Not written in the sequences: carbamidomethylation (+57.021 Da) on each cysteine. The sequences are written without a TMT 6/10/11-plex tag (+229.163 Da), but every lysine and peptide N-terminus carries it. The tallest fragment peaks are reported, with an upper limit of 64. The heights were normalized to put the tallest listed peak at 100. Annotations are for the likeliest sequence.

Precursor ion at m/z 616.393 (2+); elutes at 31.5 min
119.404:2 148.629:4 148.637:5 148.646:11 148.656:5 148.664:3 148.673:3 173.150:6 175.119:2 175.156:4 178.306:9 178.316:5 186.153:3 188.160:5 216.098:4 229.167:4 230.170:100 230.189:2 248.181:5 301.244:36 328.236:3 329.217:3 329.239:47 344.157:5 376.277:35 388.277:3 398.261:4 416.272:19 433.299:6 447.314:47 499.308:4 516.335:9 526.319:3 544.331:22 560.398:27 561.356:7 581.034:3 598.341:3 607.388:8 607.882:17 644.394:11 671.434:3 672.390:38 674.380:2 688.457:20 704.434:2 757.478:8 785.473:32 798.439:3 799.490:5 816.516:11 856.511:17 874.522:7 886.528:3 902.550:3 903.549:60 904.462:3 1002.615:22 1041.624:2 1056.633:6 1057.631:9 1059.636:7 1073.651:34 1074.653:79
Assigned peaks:
376.277  y1
447.314  y2
560.398  y3
688.457  y4
816.516  y5
903.549  y6
329.239  b1
416.272  b2
544.331  b3
672.390  b4
785.473  b5
856.511  b6
671.434  y4-NH3
799.490  y5-NH3
886.528  y6-NH3
398.261  b2-H2O
526.319  b3-H2O
301.244  a1
388.277  a2
516.335  a3
644.394  a4
757.478  a5
607.388  prec-H2O++
607.882  prec-NH3++
216.098  int SQ
344.157  int SQQ
230.170  whole tag
Rank 1: VSQQIAK
Assignment confidence: firm
Also possible: n/a
Mods: only the fixed ones
Calculated mass: 1230.7702 Da
Matched intensity: 68%
Cleavages seen: 6 of 6
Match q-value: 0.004
From protein: Hydroxymethylglutaryl-CoA synthase (HMGS, P54873)
Protein positions: 301-307
Organism: Arabidopsis thaliana
Measured neutral mass: 1230.771 Da
Order not fixed by the main ion series: none

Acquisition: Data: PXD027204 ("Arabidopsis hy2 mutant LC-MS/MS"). Organism of origin: Arabidopsis thaliana. Sample details: strain: Col-4; material: seedlings; genotype: wild type; medium: half-strength Murashige and Skoog, 1% sucrose, agar; fraction: 5. enzyme=trypsin. Peptides were fragmented with HCD and the spectra were recorded on Orbitrap Fusion Lumos.